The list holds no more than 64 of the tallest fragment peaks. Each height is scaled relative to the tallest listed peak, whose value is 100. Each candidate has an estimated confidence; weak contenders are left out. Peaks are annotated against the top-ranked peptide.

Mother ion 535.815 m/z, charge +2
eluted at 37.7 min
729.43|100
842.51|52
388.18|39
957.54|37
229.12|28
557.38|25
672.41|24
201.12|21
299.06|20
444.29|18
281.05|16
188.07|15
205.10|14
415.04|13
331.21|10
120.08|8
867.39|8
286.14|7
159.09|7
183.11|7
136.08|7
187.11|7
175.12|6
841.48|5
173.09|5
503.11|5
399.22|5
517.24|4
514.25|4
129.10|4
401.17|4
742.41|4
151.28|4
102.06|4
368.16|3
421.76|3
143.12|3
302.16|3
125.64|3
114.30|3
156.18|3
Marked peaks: 175.12 y1 +R, 331.21 y3 +GV, 444.29 y4 +I, 557.38 y5 +I, 672.41 y6 +D, 729.43 y7 +G, 842.51 y8 +I, 421.76 y8(2+), 957.54 y9 +D, 229.12 b2 +LD, 399.22 b4 +IG, 514.25 b5 +D, 201.12 a2, 286.14 int DIG, 401.17 int DIGD
ID: LDIGDIIGVR
Confidence: secure
Mods: none
Elemental formula: C47H83N13O15
Cleavages seen: 8 of 9
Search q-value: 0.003

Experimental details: Recorded for this sample: organism: Desulfofundulus kuznetsovii; strain: TPOSR; material: cells; genotype: wild type; treatment: electron donor: butanol; dose: 5 mM; medium: sulfate basal medium with cobalt and vitamin B12; time: mid-exponential phase; setting: 55 °C. Proteins were digested with trypsin. How were the spectra acquired? On Orbitrap Exploris 480, using HCD.